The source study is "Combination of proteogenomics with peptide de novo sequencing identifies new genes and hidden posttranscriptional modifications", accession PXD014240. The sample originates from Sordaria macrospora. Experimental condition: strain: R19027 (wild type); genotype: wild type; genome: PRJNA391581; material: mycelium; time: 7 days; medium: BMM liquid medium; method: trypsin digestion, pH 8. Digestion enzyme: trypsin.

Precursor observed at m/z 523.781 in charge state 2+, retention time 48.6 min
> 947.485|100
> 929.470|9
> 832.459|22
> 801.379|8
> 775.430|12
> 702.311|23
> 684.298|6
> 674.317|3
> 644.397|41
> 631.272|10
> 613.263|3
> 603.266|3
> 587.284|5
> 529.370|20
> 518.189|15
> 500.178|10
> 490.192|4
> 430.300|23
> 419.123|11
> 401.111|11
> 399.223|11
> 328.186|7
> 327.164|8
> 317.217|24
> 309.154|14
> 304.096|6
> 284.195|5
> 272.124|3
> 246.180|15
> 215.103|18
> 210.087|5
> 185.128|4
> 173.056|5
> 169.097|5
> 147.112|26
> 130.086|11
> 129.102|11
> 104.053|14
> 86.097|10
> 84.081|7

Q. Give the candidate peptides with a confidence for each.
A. VN(deam)GMDVLAVK (99%)

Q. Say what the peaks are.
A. 84.081 Imm-K-NH3 | 86.097 Imm-L/I | 104.053 Imm-M | 129.102 y1-H2O | 130.086 y1-NH3 | 147.112 y1 | 173.056 internal-N(deam)G | 185.128 internal-LA | 215.103 b2 | 246.180 y2 | 272.124 b3 | 284.195 internal-VLA | 304.096 internal-N(deam)GM | 317.217 y3 | 328.186 internal-DVL | 399.223 internal-DVLA | 419.123 internal-N(deam)GMD | 430.300 y4 | 490.192 a5 | 500.178 b5-H2O | 518.189 b5 | 529.370 y5 | 644.397 y6 | 775.430 y7 | 801.379 b8 | 832.459 y8 | 929.470 y9-H2O | 947.485 y9

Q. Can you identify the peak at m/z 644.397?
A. What appears at m/z 644.397 is y6, namely the last 6 residues (DVLAVK), charge 1+.

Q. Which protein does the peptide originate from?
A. Pyruvate dehydrogenase E1 component subunit alpha, mitochondrial (SMACR_05316, A0A8S8ZWJ1), residues 280 to 289.